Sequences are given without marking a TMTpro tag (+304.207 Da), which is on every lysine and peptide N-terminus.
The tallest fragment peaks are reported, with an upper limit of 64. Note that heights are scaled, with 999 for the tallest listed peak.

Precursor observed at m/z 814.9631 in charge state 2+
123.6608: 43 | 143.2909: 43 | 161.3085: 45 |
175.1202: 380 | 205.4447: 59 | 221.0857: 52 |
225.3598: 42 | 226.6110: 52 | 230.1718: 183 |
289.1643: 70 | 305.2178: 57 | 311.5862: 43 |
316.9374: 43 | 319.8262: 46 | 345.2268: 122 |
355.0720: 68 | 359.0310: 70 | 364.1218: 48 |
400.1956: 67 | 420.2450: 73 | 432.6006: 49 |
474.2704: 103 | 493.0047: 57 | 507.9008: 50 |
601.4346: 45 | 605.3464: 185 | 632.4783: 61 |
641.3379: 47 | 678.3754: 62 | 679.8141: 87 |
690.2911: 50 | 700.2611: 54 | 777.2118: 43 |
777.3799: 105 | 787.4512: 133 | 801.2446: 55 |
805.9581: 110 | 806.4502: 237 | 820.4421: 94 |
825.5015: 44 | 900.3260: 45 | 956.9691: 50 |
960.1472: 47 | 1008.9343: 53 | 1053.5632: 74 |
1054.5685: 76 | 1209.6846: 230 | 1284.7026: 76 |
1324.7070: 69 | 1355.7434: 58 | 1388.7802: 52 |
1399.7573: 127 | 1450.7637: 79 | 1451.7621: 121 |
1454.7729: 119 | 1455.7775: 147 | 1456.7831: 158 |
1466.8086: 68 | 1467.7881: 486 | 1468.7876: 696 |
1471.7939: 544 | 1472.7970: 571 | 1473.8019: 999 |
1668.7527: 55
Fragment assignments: y(1) 175.1202 | prec-NH3^2 806.4502 | y(8) 1209.6846 | y(8)^2 605.3464 | y(3) 345.2268 | prec-H2O^2 805.9581 | y(7) 777.3799 | y(4) 474.2704 | b(6) 1284.7026 | b(1) 420.2450 | b(7)^2 678.3754 | b(7) 1355.7434 | cleaved tag 305.2178
Likeliest peptide: DKSSEEAVR (firm)
Precursor mass error: +5.5 ppm
Bond coverage: 6 of 8
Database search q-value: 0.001
Source protein: Tubulin polymerization-promoting protein (Tppp, Q7TQD2)
Position in protein: 129-137
Taxon: Mus musculus
Measured neutral mass: 1627.912 Da

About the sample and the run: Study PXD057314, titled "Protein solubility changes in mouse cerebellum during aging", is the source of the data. The biological material was derived from Mus musculus. Experimental condition: run type: fraction series; material: cerebellum; fraction: 54. Digest: trypsin. The instrument was Orbitrap Exploris 480, and the fragmentation method was HCD.